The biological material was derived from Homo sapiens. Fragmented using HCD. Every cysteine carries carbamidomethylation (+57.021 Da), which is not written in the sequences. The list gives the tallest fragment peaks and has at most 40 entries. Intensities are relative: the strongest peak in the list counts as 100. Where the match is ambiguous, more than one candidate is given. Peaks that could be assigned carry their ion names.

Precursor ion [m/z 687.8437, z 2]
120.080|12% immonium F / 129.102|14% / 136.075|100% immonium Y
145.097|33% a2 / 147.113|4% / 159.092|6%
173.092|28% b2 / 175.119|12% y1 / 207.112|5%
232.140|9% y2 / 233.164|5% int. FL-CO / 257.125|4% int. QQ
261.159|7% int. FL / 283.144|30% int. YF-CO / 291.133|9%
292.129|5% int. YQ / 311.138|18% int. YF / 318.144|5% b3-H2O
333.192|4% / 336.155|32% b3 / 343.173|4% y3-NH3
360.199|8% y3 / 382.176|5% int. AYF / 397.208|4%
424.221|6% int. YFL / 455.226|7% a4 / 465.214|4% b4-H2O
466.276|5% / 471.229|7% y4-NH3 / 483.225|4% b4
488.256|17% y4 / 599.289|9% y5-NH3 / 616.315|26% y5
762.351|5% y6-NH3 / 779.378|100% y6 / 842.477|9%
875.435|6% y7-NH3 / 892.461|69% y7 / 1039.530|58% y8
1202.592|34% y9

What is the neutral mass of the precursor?
1373.673 Da. Working: subtract the proton mass 1.00728 from the m/z, then multiply by 2.

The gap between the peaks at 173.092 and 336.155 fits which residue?
Spacing 163.063 -> tyrosine (Y), residue mass 163.063.

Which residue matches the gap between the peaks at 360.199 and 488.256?
gap=128.057; residue=glutamine (Q); residue mass=128.059

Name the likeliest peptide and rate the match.
TAYFLYQQQGR - very high

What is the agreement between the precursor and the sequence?
Theoretical m/z 687.8437; mass error 0.0 ppm.

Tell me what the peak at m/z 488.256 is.
The peak at m/z 488.256 comes from y4, that is, the last 4 residues (QQGR), charge 1+.